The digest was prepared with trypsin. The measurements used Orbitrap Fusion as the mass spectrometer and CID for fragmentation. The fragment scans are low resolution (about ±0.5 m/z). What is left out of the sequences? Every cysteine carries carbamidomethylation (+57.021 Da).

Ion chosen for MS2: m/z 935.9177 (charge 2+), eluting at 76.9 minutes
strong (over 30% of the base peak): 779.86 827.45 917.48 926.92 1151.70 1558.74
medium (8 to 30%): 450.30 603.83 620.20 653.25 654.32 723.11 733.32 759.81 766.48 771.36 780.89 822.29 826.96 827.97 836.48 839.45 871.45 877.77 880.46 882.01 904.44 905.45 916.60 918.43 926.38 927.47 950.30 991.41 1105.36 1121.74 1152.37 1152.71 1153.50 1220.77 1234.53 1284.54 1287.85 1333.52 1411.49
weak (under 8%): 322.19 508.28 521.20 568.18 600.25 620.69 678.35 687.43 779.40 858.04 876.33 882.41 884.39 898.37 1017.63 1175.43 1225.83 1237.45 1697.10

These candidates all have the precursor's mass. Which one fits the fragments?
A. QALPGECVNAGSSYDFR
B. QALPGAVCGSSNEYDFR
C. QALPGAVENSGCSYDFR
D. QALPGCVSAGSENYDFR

QALPGAVENSGCSYDFR, labeled C. The b and y ions that match come to 9 for A, 10 for B, 15 for C and 8 for D.

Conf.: firm, 99%
Interpreted peaks: [(322.19, "y2"), (450.30, "b5-NH3"), (521.20, "b6-NH3"), (600.25, "y4"), (620.20, "b7-NH3"), (687.43, "y5"), (766.48, "b8"), (779.86, "y14++"), (827.45, "y15-H2O++"), (836.48, "y15++"), (880.46, "b9"), (904.44, "y7"), (926.92, "parent-H2O++"), (991.41, "y8"), (1105.36, "y9"), (1234.53, "y10"), (1333.52, "y11"), (1558.74, "y14")]